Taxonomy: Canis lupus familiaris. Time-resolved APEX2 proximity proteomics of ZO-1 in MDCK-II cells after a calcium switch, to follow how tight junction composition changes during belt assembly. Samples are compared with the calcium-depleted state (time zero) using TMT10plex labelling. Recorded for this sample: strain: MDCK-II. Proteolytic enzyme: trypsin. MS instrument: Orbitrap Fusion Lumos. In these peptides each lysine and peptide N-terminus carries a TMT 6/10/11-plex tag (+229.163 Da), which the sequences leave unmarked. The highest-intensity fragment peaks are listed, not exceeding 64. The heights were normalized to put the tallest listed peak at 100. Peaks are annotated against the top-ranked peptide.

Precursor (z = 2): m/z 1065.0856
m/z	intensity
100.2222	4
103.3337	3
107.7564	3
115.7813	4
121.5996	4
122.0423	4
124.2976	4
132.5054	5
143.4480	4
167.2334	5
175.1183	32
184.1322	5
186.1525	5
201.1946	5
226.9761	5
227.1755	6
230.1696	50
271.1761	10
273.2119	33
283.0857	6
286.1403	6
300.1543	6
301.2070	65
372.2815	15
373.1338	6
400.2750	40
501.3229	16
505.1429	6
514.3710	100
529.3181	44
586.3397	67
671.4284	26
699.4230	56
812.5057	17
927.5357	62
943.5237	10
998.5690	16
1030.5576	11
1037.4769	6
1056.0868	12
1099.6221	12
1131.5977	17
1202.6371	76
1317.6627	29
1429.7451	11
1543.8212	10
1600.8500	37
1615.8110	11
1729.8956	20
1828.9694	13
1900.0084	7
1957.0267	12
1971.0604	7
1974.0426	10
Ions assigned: 175.1183 = y(1), 514.3710 = y(4), 943.5237 = y(9), 1030.5576 = y(10), 1131.5977 = y(11), 1202.6371 = y(12), 1317.6627 = y(13), 1543.8212 = y(15), 1600.8500 = y(16), 1729.8956 = y(17), 1828.9694 = y(18), 301.2070 = b(1), 400.2750 = b(2), 529.3181 = b(3), 586.3397 = b(4), 699.4230 = b(5), 812.5057 = b(6), 927.5357 = b(7), 998.5690 = b(8), 1099.6221 = b(9), 1429.7451 = b(13), 1615.8110 = b(15), 271.1761 = y(2)-NH3, 273.2119 = a(1), 372.2815 = a(2), 501.3229 = a(3), 671.4284 = a(5), 1056.0868 = precursor-H2O 2+, 227.1755 = LL internal, 286.1403 = VEG internal, 300.1543 = EGL internal, 373.1338 = ADAD internal, 230.1696 = tag ion
Matches:
#1 AVEGLLDATSGADADLLLR (very strong, 99%)
Formula: C89[13C]4H158N23[15N]O32; Calculated mass: 2128.1579 Da; Error: -0.6 ppm; Share of listed intensity explained: 89%; Backbone bonds with an ion: 13 of 18; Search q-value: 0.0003; Protein match: CCR4-NOT transcription complex subunit 1 (CNOT1, A0A8C0LYT3); Protein positions: 1665-1683; Organism: Canis lupus